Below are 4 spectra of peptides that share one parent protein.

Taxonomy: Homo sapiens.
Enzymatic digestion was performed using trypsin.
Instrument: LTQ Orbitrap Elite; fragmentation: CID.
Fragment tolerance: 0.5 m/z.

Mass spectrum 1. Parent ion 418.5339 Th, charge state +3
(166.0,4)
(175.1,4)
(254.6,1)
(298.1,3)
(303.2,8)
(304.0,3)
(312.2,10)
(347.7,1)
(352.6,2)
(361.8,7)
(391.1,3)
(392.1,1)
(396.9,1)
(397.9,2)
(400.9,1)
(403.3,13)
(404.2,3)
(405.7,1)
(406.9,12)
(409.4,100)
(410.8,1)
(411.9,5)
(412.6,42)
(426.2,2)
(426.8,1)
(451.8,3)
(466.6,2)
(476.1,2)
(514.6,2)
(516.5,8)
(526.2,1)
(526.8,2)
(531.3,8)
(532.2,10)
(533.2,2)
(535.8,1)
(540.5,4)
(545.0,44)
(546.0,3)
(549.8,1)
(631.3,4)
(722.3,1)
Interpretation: [Formyl]-HGERDVEVER
How sure: strong, 85%
Fragment assignments: b1 at 166.0, y1 at 175.1, b5-H2O++ at 303.2, b5++ at 312.2, b6++ at 361.8, y3 at 403.3, y3 isotope at 404.2, precursor-H2O+++ at 412.6, y7++ at 451.8, y8++ at 516.5, b9-H2O++ at 531.3, y4 at 532.2, y4 isotope at 533.2, b9++ at 540.5, y9++ at 545.0, y5 at 631.3

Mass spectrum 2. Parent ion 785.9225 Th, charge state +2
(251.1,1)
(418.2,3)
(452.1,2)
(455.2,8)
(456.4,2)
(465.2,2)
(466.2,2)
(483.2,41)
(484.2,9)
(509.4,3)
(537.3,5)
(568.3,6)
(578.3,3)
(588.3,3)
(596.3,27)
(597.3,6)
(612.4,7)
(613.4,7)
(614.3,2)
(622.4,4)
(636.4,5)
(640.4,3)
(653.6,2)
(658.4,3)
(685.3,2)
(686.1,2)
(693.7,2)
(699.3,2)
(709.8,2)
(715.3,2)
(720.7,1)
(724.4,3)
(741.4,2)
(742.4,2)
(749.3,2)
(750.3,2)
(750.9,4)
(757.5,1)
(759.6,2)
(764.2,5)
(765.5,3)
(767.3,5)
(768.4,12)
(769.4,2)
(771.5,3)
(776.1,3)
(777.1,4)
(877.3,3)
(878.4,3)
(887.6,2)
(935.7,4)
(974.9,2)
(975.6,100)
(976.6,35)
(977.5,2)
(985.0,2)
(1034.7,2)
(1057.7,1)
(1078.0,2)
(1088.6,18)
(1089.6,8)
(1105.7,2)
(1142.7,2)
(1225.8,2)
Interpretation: [Formyl]-LGFHLPLEVAYQR
How sure: strong, 90%
Fragment assignments: a4 at 455.2, b4-H2O at 465.2, b4 at 483.2, b4 isotope at 484.2, y4 at 537.3, a5 at 568.3, b5-H2O at 578.3, b5 at 596.3, b5 isotope at 597.3, y5 at 636.4, y6 at 765.5, precursor-H2O++ at 777.1, b8 at 935.7, y8 at 975.6, y8 isotope at 976.6, b9 at 1034.7, y9 at 1088.6, y9 isotope at 1089.6, y10 at 1225.8

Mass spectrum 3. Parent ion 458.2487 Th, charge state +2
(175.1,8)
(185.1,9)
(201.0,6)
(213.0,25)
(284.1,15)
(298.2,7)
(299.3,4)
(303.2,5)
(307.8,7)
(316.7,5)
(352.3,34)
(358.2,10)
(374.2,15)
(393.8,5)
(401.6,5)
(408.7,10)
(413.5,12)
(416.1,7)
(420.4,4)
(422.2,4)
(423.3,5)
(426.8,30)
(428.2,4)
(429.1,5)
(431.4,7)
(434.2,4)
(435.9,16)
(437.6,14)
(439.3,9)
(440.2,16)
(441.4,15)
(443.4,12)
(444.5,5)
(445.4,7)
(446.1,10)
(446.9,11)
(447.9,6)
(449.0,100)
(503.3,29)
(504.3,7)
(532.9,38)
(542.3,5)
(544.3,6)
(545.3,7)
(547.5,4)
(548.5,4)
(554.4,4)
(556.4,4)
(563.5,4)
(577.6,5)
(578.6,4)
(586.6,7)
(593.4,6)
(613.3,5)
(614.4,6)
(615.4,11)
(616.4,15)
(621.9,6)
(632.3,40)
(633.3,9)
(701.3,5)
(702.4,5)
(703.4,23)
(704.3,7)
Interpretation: [Formyl]-ALAEEAKR
How sure: strong, 90%
Fragment assignments: y1 at 175.1, a2 at 185.1, b2 at 213.0, b3 at 284.1, y2 at 303.2, y6++ at 352.3, y3 at 374.2, y7++ at 408.7, precursor-H2O++ at 449.0, y4 at 503.3, y4 isotope at 504.3, b5 at 542.3, b6 at 613.3, y5 at 632.3, y5 isotope at 633.3, y6 at 703.4, y6 isotope at 704.3

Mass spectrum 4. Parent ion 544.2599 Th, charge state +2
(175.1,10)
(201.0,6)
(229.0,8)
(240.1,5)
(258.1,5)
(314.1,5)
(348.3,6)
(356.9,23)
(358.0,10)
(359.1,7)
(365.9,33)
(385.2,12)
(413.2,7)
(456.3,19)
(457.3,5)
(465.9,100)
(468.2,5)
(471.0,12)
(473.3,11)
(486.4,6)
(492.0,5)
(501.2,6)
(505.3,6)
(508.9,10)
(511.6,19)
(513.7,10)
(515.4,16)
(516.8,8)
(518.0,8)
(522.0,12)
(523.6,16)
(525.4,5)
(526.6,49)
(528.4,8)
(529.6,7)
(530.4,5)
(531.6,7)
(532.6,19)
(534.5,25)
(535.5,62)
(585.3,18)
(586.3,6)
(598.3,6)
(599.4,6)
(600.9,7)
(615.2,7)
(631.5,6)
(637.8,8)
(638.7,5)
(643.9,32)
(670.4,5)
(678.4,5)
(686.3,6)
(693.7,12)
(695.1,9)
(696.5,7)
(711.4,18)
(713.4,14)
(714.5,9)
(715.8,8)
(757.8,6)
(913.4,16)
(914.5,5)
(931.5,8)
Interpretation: [Formyl]-EAEQEAARR
How sure: strong, 85%
Fragment assignments: y1 at 175.1, a2 at 201.0, b2 at 229.0, y2-NH3 at 314.1, y6++ at 365.9, y3-NH3 at 385.2, y4-NH3 at 456.3, y4-NH3 isotope at 457.3, y8++ at 465.9, b4-H2O at 468.2, y4 at 473.3, precursor-H2O++ at 535.5, y5-NH3 at 585.3, y5-NH3 isotope at 586.3, b5 at 615.2, b6 at 686.3, y6-NH3 at 713.4, b8 at 913.4, b8 isotope at 914.5

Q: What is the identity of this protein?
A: Plectin (PLEC, Q15149).